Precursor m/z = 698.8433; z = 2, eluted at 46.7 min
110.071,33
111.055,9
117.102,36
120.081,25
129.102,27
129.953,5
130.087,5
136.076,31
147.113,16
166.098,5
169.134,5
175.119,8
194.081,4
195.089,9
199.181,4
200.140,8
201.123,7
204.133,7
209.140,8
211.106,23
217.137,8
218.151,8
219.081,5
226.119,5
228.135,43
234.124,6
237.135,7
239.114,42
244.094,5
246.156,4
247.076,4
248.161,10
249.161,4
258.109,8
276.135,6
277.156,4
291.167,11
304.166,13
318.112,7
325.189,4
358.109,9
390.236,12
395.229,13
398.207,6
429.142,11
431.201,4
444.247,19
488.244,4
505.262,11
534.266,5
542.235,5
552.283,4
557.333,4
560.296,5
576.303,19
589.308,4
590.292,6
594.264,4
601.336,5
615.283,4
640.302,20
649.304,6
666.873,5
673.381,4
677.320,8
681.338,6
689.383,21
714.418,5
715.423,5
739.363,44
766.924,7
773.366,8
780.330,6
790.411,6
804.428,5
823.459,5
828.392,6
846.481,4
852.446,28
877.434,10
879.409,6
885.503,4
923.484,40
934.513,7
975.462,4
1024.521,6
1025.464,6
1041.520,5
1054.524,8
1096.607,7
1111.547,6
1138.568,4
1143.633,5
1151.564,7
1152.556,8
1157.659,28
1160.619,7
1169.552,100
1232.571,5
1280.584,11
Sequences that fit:
* VQN[+0.9840]MALYADVSGK [99%]
Precursor error: +1.2 ppm | Explained intensity: 43% | Cleavages seen: 12 of 12 | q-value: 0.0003 | Species: Mus musculus
Ions assigned: y1-H2O = 129.10, y1-NH3 = 130.09, imm(Y) = 136.08, y1 = 147.11, a2 = 200.14, y2 = 204.13, b2-NH3 = 211.11, internal N[+0.9840]M-CO = 219.08, b2 = 228.14, internal QN[+0.9840] = 244.09, internal N[+0.9840]M = 247.08, internal LY-CO = 249.16, internal LY = 277.16, y3 = 291.17, internal N[+0.9840]MA = 318.11, y4 = 390.24, y5 = 505.26, y6 = 576.30, y12++ = 649.30, y7 = 739.36, y8 = 852.45, y9 = 923.48, y10 = 1054.52, y11 = 1169.55, b12-H2O = 1232.57, y12-NH3 = 1280.58

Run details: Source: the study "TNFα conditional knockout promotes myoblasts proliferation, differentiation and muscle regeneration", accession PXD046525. Sample source (organism): Mus musculus. The sample: material: primary myoblasts; genotype: floxed control (Tnf flox); time: 2 days differentiation; extract: nuclear protein fraction. Digestion: trypsin. MS/MS on Orbitrap Exploris 480, fragmentation by HCD.